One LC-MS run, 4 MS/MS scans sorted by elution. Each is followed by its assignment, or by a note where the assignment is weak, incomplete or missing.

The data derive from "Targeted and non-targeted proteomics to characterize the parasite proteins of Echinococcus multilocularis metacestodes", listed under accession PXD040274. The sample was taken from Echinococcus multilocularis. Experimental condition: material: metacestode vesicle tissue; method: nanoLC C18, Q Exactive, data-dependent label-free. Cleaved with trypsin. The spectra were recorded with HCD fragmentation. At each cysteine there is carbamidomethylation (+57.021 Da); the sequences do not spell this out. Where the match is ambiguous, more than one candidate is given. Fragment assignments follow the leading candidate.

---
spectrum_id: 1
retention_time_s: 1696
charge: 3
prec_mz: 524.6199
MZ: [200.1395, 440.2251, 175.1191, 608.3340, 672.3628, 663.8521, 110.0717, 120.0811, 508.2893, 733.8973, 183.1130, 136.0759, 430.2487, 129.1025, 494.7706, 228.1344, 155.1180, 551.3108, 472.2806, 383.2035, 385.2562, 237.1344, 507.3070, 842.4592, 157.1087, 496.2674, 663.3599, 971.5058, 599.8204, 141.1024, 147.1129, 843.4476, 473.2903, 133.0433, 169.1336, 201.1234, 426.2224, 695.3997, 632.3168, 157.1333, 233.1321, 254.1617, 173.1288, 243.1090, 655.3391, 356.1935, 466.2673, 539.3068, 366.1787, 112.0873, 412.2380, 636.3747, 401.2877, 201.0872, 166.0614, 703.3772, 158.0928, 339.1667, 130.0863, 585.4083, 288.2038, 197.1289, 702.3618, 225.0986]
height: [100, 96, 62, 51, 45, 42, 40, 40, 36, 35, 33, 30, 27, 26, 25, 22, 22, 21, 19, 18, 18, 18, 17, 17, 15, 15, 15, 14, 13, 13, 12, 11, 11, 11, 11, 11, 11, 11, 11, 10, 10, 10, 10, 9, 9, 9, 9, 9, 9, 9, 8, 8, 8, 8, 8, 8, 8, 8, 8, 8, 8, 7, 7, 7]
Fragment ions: imm. R-NH3 112.0873, imm. F 120.0811, y1-H2O 157.1087, y1-NH3 158.0928, y1 175.1191, a2 200.1395, b2 228.1344, internal QN 243.1090, internal RP 254.1617, y2 288.2038, b3-NH3 339.1667, b3 356.1935, y3 385.2562, y7++ 430.2487, y8++ 494.7706, y9++ 551.3108, y10-NH3++ 599.8204, y10++ 608.3340, y11-H2O++ 663.3599, y11-NH3++ 663.8521, y11++ 672.3628, y6-NH3 695.3997, y7-NH3 842.4592, y8-NH3 971.5058
Candidate peptides:
- NLQNIEFNGRPLR with an M+1 precursor	very likely

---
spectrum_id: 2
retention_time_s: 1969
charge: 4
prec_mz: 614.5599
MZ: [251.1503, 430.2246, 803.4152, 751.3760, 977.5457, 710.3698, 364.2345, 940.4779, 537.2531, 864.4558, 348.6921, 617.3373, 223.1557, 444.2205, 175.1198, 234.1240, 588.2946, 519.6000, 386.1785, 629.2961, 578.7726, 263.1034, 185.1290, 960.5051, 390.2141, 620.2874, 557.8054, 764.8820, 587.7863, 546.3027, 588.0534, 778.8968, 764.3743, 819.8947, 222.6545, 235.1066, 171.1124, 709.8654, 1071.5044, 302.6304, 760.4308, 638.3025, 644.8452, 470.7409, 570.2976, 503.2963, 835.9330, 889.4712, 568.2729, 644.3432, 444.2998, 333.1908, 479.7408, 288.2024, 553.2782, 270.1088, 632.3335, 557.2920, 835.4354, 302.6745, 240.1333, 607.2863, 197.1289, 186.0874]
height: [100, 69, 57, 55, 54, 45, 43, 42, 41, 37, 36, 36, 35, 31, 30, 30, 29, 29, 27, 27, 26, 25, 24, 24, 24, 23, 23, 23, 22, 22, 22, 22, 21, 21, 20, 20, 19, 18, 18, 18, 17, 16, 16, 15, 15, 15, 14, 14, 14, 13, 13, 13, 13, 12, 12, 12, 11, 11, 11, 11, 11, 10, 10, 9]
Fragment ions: none made
Candidate peptides: unknown

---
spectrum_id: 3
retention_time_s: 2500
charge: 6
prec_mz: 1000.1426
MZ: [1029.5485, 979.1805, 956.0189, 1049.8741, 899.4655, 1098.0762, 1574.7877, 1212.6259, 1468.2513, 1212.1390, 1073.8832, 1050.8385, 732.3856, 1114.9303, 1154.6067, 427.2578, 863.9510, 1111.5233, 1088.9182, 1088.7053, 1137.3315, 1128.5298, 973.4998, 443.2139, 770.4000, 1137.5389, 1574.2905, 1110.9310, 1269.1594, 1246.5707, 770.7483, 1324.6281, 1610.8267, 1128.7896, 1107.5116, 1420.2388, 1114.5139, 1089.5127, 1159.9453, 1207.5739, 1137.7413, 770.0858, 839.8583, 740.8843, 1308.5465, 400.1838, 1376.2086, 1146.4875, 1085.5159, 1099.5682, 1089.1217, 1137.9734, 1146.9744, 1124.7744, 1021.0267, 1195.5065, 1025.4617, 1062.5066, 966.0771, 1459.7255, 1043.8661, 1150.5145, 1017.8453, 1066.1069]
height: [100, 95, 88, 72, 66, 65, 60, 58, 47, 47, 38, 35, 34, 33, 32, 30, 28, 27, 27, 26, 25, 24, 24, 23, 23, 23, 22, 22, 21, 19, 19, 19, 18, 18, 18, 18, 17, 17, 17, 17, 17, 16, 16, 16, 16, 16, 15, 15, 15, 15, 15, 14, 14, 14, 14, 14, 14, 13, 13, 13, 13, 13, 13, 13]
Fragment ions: none made
Candidate peptides: not identified

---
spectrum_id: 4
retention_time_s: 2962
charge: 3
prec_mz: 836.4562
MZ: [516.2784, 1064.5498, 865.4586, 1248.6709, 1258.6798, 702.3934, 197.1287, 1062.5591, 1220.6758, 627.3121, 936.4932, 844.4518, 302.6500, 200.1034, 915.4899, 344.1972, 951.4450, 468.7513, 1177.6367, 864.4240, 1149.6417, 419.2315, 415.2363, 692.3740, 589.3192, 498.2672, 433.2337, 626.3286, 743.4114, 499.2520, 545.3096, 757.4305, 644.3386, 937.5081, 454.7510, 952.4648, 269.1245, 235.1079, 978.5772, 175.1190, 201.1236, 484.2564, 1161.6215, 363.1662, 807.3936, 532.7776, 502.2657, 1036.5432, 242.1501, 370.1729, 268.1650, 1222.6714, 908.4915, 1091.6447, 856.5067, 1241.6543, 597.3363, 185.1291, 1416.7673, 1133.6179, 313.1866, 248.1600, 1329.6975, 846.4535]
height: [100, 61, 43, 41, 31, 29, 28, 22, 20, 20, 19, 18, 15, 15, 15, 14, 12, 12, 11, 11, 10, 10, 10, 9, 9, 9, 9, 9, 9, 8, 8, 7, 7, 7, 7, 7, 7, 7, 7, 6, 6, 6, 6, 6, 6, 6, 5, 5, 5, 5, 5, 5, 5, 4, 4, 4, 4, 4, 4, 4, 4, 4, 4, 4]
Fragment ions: none made
Candidate peptides: unassigned